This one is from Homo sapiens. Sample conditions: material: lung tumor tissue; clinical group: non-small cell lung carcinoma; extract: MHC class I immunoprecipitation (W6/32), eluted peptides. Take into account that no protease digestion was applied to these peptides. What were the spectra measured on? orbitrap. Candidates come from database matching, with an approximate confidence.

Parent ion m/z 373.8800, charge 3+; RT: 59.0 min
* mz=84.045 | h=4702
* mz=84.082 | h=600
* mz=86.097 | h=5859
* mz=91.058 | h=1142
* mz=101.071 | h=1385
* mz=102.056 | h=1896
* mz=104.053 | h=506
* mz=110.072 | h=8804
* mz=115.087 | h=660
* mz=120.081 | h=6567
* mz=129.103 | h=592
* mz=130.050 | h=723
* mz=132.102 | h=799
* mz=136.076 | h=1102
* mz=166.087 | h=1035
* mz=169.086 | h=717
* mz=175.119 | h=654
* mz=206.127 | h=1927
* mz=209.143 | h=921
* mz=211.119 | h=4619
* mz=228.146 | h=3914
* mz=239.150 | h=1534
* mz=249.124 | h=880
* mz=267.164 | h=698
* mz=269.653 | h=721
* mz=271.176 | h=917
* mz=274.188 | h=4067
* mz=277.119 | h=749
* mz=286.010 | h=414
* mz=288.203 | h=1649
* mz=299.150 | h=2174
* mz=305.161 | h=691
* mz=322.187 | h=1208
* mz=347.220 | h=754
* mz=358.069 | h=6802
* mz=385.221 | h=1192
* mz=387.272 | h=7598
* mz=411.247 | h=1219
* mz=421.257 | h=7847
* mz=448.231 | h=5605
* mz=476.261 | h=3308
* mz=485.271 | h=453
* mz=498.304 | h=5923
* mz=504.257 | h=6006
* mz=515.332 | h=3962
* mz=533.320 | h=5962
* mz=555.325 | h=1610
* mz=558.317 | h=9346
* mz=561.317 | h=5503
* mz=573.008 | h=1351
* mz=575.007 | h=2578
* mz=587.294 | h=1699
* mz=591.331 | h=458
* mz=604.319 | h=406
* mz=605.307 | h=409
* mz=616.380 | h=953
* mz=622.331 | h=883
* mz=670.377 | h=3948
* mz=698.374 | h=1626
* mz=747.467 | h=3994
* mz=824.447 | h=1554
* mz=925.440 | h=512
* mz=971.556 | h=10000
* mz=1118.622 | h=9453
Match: ARFETQVRL
Confidence: 0.99
Theoretical neutral mass: 1118.6196 Da
Mass error: -1.3 ppm
Matched intensity: 35%
Bond coverage: 6 of 8
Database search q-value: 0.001
Taxon: Homo sapiens
Observed mass: 1118.618 Da
Residues the ladder does not order: A1-R2, F3-E4
Annotated peaks: 132.10 y1; 288.20 y2; 387.27 y3; 515.33 y4; 616.38 y5; 228.15 b2; 504.26 b4; 605.31 b5; 271.18 y2-NH3; 498.30 y4-NH3; 211.12 b2-NH3; 587.29 b5-H2O; 347.22 a3; 476.26 a4; 84.05 imm(E-H2O); 86.10 imm(L/I); 101.07 imm(Q); 102.06 imm(E); 120.08 imm(F)